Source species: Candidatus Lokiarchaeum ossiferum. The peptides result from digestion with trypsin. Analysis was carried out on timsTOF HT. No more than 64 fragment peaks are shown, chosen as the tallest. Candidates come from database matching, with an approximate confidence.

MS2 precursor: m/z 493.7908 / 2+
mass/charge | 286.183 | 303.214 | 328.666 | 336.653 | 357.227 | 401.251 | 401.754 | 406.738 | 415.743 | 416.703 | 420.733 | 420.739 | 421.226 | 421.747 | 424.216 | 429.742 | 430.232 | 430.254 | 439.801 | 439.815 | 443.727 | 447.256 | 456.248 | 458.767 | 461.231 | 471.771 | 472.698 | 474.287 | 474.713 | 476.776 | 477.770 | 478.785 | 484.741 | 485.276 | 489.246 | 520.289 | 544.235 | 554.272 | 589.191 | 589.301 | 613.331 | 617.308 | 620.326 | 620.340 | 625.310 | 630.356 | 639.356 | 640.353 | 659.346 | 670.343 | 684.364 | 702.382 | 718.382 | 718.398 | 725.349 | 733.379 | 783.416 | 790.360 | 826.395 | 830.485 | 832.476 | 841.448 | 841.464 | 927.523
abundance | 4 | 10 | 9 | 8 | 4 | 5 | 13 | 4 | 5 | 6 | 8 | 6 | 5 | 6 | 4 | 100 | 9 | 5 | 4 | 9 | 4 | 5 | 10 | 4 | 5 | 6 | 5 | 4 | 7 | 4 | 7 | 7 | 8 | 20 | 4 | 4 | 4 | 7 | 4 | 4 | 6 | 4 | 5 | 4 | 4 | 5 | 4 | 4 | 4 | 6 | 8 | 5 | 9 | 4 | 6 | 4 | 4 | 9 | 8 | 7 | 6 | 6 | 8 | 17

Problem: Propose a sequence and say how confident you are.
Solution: RISPTERK
ID confidence: 85%
Also possible: none in contention

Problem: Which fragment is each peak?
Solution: {"286.183": "y2-17", "303.214": "y2", "357.227": "b3", "406.738": "y7-18^2+", "415.743": "y7^2+", "420.739": "b7^2+", "485.276": "precursor-17^2+", "613.331": "y5-17", "630.356": "y5", "684.364": "b6", "830.485": "y7"}

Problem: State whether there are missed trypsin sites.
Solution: Total missed: 2 (after R1 and R7).

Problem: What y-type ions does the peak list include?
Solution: y2, y5 and y7.